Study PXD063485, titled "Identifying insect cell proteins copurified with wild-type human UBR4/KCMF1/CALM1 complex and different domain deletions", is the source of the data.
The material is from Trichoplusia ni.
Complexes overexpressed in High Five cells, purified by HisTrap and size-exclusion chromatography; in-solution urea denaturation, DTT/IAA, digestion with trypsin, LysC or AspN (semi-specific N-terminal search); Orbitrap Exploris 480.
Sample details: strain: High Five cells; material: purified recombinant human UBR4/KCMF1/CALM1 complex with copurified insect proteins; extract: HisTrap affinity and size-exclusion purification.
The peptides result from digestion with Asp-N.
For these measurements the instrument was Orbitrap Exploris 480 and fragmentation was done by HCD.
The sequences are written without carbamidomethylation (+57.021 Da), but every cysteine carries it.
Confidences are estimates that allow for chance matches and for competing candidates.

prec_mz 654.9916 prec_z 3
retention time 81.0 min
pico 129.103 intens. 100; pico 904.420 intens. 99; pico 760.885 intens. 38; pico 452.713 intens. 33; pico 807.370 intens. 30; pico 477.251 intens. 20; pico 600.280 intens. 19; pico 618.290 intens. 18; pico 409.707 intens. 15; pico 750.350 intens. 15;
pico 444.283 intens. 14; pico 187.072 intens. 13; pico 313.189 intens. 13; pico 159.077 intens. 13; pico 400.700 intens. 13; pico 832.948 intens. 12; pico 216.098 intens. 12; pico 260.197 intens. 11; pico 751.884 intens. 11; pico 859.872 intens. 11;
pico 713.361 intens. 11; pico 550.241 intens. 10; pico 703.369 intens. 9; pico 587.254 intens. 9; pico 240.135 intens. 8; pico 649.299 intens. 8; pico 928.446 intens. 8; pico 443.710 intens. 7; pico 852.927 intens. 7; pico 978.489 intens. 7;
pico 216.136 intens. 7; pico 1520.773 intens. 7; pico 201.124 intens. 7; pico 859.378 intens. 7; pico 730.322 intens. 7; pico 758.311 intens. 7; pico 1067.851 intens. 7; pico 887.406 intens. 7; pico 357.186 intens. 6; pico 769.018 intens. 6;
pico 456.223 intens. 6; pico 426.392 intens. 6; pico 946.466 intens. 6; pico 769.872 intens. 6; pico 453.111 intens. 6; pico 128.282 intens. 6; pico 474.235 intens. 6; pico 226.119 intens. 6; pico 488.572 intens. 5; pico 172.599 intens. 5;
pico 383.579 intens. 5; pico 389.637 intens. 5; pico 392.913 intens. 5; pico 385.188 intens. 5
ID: PAASFGSISQLPGTGDCGIK
Probability correct: 0.99
Formula: C84H135N23O29S; Monoisotopic mass: 1961.9517 Da; Precursor mass error: +0.7 ppm; Backbone bonds with an ion: 10 of 19; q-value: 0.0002; Species: Trichoplusia ni; Order taken from the database: P1-A3, S4-F5, G6-S7, I8-Q10, G15-D16, C17-G18, I19-K20
Annotation: 260.197 = y(2)+, 477.251 = y(4)+, 649.299 = y(6)+, 750.350 = y(7)+, 807.370 = y(8)+, 904.420 = y(9)+, 452.713 = y(9)++, 240.135 = b(3)+, 474.235 = b(5)+, 618.290 = b(7)+, 946.466 = b(10)+, 129.103 = y(1)-H2O+, 443.710 = y(9)-H2O++, 456.223 = b(5)-H2O+, 600.280 = b(7)-H2O+, 713.361 = b(8)-H2O+, 928.446 = b(10)-H2O+, 159.077 = internal AS, 201.124 = internal SI, 216.098 = internal SQ